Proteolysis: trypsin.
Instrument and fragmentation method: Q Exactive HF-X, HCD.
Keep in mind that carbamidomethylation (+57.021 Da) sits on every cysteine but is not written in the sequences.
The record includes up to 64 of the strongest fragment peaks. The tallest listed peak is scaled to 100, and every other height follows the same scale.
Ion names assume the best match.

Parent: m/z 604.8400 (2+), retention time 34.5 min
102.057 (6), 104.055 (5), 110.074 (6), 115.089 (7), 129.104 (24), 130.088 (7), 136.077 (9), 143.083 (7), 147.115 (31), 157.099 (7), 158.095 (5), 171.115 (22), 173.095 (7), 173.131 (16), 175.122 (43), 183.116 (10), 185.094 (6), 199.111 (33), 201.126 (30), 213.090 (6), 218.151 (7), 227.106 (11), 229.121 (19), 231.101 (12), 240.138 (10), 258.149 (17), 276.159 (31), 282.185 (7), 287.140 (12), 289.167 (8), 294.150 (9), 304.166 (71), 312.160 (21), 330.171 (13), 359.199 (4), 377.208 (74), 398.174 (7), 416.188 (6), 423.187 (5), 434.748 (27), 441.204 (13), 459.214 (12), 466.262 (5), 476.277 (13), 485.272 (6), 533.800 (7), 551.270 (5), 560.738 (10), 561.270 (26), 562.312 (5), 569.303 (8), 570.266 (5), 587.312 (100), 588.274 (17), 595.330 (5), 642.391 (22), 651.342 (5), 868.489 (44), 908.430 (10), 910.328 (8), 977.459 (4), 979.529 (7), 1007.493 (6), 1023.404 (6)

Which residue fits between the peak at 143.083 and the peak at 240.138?
Gap 97.055: proline (P), residue mass 97.053.

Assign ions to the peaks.
147.115 = y1 +K | 218.151 = y2 +A | 642.391 = y6 | 868.489 = y8 +PE | 434.748 = y8²⁺ | 485.272 = y9²⁺ +T | 533.800 = y10²⁺ +P | 143.083 = b2 +AA | 240.138 = b3 +P | 129.104 = y1-H2O | 130.088 = y1-NH3 | 201.126 = y2-NH3 | 330.171 = y3-NH3 | 115.089 = a2 | 651.342 = internal-PEPVVE | 102.057 = immonium E

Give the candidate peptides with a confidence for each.
1. AAPTPEPVVEAK | 99%

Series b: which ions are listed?
b2 and b3.

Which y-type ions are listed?
y1, y2, y6, y8, y9 and y10.

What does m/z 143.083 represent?
That peak, m/z 143.083, is b2: the first 2 residues (AA), charge 1+.

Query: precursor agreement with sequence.
By calculation the m/z is 604.8297, which means an error of +17.0 ppm.